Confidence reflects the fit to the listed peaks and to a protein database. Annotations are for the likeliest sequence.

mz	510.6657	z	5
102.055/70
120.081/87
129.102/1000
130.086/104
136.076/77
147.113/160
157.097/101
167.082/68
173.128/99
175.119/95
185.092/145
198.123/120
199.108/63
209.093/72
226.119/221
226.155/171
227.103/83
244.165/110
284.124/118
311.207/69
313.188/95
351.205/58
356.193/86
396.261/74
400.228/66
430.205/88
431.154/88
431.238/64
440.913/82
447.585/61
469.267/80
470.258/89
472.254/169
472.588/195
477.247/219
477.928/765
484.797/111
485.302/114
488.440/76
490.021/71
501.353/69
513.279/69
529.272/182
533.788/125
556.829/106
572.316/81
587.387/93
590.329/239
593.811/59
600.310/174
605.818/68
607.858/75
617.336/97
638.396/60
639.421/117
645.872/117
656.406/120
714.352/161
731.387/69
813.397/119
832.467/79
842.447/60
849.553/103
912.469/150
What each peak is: none made
Candidates, best first: unidentified
Neutral mass: 2548.292 Da

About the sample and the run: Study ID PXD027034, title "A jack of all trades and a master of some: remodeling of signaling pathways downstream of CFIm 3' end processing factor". The sample originates from Homo sapiens. Conditions of this sample: material: cultured cells (cell line). Instrument = Q Exactive HF.